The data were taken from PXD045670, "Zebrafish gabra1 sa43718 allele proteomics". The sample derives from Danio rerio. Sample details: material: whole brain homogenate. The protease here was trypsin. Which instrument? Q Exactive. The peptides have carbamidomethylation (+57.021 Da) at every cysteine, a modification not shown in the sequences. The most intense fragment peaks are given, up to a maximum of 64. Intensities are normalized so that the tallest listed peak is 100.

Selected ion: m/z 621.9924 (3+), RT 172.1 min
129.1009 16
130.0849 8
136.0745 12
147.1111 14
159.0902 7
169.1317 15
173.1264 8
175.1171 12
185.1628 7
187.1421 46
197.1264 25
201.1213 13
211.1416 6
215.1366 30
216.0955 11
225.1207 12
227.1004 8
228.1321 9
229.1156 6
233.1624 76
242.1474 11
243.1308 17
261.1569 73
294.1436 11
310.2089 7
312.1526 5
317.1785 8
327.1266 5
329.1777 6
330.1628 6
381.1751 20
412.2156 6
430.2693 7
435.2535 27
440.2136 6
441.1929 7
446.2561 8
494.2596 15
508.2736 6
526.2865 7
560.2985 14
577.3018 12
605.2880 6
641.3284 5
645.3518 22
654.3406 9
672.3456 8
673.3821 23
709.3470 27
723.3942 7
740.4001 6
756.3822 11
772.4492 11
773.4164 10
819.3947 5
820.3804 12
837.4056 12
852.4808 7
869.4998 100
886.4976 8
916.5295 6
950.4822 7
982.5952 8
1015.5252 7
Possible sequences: {"TLQSLEIELQSQLSM(ox)K": 0.90}
Formula: C79H138N20O29S
Monoisotopic mass: 1862.9659 Da
Precursor mass error: -5.7 ppm
Intensity explained: 36%
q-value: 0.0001
Neutral mass: 1862.955 Da
Stretches of unproven order: T1-L2, Q3-E6, I7-E8, S11-Q12
Peak labels:
mz,ion
129.10,y1-H2O
130.08,y1-NH3
147.11,y1
187.14,a2
197.13,b2-H2O
215.14,b2
294.14,y2
312.15,internal SLE-H2O
317.18,y3-CH4SO
329.18,internal LQS
330.16,internal SLE
381.18,y3
412.22,b4-H2O
494.26,y4
526.29,b5-NH3
605.29,y5-NH3
645.35,y6-CH4SO
654.34,b6-H2O
672.35,b6
709.35,y6
819.39,y7-H2O
820.38,y7-NH3
837.41,y7
950.48,y8
1015.53,y9-CH4SO